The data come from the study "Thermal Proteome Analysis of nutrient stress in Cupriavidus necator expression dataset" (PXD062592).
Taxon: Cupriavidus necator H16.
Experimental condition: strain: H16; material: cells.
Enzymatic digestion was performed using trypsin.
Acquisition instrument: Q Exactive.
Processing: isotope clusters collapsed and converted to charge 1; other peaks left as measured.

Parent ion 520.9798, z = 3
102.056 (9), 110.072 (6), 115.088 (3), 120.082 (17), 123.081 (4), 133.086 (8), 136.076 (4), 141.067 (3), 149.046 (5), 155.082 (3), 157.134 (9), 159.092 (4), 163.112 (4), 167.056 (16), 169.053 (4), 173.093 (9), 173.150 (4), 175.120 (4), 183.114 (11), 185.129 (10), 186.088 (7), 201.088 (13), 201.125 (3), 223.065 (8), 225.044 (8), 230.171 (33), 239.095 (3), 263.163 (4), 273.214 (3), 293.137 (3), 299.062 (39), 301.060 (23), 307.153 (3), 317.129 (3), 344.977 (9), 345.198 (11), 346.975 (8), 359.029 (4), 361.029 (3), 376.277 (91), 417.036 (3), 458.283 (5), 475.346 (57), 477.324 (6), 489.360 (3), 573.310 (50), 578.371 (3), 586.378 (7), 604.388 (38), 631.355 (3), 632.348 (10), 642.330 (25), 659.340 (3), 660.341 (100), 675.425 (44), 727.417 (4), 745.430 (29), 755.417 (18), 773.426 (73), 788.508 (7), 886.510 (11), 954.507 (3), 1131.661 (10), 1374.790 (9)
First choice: [+229.1629]-DLDSIIAEVK[+229.1629] (confidence 99%)
Modified residues: a TMT 6/10/11-plex tag on the N-terminus and a TMT 6/10/11-plex tag on K10
Calculated monoisotopic mass: 1559.9176 Da
Share of listed intensity explained: 72%
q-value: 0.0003
Observed mass: 1559.918 Da
Peak labels: immonium E at 102.056; internal-IA-CO at 157.134; internal-AE-CO at 173.093; internal-SI-H2O at 183.114; internal-IA at 185.129; internal-AE at 201.088; internal-SI at 201.125; intact tag at 230.171; b1 at 345.198; y1 at 376.277; b2 at 458.283; y2 at 475.346; b3 at 573.310; y3-H2O at 586.378; y3 at 604.388; a4 at 632.348; b4-H2O at 642.330; b4 at 660.341; y4 at 675.425; a5 at 745.430; b5-H2O at 755.417; b5 at 773.426; y5 at 788.508; b6 at 886.510